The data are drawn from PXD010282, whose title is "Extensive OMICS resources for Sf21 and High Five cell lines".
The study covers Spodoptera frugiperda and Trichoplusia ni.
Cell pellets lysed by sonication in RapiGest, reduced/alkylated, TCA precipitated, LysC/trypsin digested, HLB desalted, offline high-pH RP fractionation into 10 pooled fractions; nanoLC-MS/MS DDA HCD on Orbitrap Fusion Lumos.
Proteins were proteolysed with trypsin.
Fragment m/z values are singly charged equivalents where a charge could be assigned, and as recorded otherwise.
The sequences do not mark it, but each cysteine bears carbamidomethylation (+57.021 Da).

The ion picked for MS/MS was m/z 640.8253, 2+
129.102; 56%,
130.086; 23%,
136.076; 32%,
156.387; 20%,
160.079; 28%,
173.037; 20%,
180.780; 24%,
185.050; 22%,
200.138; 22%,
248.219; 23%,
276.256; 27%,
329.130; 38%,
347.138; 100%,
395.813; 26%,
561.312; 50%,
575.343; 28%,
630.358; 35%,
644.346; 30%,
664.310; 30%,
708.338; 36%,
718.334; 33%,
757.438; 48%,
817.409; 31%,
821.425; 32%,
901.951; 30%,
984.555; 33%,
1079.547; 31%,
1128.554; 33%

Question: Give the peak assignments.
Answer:
y(1)-H2O 129.102
y(1)-NH3 130.086
b(3)-H2O 329.130
b(3) 347.138
y(5) 561.312
y(6)-CH4SO 644.346
y(6) 708.338
b(7) 817.409
y(7) 821.425
y(9)-CH4SO 984.555

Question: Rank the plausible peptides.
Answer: {"MTNLIM(ox)PAM(ox)VK": 0.99}

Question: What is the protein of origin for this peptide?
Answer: Very-long-chain 3-oxoacyl-CoA reductase (LOC113494127, A0A7E5VIC9, Trichoplusia ni), residues 166 to 176.

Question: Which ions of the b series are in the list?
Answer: b3 and b7.